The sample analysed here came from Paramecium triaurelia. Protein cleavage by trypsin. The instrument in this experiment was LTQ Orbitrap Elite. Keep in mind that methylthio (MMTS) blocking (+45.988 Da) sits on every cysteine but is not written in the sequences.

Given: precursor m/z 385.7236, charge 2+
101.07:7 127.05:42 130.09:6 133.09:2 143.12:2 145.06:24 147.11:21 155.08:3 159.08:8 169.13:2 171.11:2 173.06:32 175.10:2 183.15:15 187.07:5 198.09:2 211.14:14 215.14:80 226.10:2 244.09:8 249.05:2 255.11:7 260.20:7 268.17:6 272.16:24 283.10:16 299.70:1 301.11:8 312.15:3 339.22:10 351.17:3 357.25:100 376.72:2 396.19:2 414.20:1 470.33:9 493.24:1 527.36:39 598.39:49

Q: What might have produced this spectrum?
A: GDAGIPIK (0.99)

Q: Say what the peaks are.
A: 130.09 [y(1)-NH3], 145.06 [a(2)], 147.11 [y(1)], 159.08 [DA-CO internal], 173.06 [b(2)], 183.15 [IP-CO internal], 187.07 [DA internal], 211.14 [IP internal], 244.09 [b(3)], 260.20 [y(2)], 268.17 [GIP internal], 283.10 [b(4)-H2O], 299.70 [y(6)²⁺], 301.11 [b(4)], 357.25 [y(3)], 376.72 [prec-H2O²⁺], 396.19 [b(5)-H2O], 414.20 [b(5)], 470.33 [y(4)], 493.24 [b(6)-H2O], 527.36 [y(5)], 598.39 [y(6)]

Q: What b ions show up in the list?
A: b2, b3, b4 and b5.

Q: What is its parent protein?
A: Uncharacterized protein (POCTA_138.1.T0090058, A0A8S1SCR8, Paramecium octaurelia), residues 7314 to 7321 (shared; other genes: 2).

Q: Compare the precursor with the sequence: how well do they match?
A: Calculated m/z: 385.7240; error: -1.0 ppm.

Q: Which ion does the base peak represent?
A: The ion observed at m/z 357.25 is y(3). It represents the last 3 residues (PIK), charge 1+.